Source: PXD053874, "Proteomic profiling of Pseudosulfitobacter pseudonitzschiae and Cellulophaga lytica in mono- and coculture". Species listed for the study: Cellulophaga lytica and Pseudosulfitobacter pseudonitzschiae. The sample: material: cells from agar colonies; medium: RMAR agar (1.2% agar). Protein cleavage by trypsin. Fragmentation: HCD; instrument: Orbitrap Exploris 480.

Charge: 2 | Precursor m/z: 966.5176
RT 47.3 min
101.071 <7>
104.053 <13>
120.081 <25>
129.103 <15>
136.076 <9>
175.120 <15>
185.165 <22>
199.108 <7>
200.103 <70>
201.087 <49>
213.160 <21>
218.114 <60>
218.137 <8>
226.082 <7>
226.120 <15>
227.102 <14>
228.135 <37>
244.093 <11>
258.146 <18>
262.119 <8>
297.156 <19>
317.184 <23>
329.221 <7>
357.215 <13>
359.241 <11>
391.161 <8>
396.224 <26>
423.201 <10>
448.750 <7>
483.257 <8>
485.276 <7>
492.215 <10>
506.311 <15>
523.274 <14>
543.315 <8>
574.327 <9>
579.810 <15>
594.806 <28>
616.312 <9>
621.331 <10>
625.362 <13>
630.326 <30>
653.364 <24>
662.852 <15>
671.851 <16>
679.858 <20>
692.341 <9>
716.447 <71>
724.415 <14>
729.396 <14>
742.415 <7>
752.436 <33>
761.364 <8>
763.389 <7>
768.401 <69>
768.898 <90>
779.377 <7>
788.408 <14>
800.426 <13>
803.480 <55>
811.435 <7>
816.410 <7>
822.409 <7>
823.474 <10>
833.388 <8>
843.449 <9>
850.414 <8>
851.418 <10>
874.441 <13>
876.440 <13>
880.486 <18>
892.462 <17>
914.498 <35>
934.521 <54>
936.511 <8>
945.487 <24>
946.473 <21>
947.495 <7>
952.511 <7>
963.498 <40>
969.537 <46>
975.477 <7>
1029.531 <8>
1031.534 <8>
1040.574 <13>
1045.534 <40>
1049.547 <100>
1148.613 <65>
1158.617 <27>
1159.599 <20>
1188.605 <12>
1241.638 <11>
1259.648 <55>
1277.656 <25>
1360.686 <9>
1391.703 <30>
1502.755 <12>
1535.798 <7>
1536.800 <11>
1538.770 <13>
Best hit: LLGTSAWYAPGAAVSGLVQA
How sure: 0.99
Modifications: none; Molecular formula: C89H138N22O26; Bond coverage: 10 of 19; Residues the ladder does not order: L1-A6, P10-A12, S15-G16, Q19-A20
Fragment ions: 101.071 (imm(Q)) | 136.076 (imm(Y)) | 200.103 (y2-H2O) | 201.087 (y2-NH3) | 218.114 (y2) | 226.120 (internal-APG) | 258.146 (internal-AVS) | 297.156 (internal-APGA) | 317.184 (y3) | 357.215 (internal-VSGL) | 396.224 (internal-PGAAV) | 483.257 (internal-PGAAVS) | 543.315 (b6) | 574.327 (y6) | 729.396 (b7) | 874.441 (b8-H2O) | 892.462 (b8) | 945.487 (b9-H2O) | 952.511 (y11-NH3) | 963.498 (b9) | 969.537 (y11) | 1040.574 (y12) | 1188.605 (b12) | 1241.638 (b13-H2O) | 1259.648 (b13) | 1502.755 (b16)